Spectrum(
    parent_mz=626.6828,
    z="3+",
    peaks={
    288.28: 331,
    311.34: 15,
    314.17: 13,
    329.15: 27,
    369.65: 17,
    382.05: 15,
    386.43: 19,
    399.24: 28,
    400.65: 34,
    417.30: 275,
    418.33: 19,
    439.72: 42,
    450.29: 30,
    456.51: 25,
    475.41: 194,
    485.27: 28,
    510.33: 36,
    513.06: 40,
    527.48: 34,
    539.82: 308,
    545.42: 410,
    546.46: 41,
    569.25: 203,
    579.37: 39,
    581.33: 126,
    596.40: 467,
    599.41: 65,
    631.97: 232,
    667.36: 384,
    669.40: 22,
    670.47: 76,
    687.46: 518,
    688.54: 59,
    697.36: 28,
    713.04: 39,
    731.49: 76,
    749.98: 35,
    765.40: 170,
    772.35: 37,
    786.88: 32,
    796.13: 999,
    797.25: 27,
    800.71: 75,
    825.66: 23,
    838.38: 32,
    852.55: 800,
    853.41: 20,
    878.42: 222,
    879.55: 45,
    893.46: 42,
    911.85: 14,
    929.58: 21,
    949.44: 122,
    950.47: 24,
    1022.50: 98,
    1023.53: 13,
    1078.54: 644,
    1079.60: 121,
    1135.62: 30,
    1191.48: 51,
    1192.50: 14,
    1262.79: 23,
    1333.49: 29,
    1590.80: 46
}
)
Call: (+27.99)-KPDSLPVLAELAAQEIR - 85% / another sequence or form - 15%
Calculated monoisotopic mass: 1877.0258 Da; Error: +0.4 ppm; Share of listed intensity explained: 86%; Backbone bonds with an ion: 11 of 16; Protein: Repressor Rok (rok, O34857); Neutral mass: 1877.027 Da; Stretches of unproven order: K1-L5, P6-V7
Fragment annotation: y2 (288.28) | y3-18 (399.24) | y7^2+ (400.65) | y3 (417.30) | y3 isotope (418.33) | b8^2+ (439.72) | b9^2+ (475.41) | b10^2+ (539.82) | y4 (545.42) | y4 isotope (546.46) | b5 (569.25) | b11^2+ (596.40) | b12^2+ (631.97) | b13^2+ (667.36) | y6-18 (669.40) | y6 (687.46) | y6 isotope (688.54) | b14^2+ (731.49) | b7 (765.40) | b15-18^2+ (786.88) | b15^2+ (796.13) | b16^2+ (852.55) | b8 (878.42) | b8 isotope (879.55) | y8 (929.58) | b9 (949.44) | b9 isotope (950.47) | b10 (1078.54) | b10 isotope (1079.60) | b11 (1191.48) | b11 isotope (1192.50) | b12 (1262.79) | b15 (1590.80)

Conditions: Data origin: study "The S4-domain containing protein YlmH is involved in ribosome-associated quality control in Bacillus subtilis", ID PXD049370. The sample material stems from Bacillus subtilis subsp. subtilis str. 168. Sample conditions: strain: 168; material: cells; medium: LB; extract: anti-FLAG affinity pull-down, in-gel tryptic digest. Digestion enzyme: trypsin. Spectra were acquired on Q Exactive Plus. Fragment masses are of low resolution, good to about 0.5 m/z.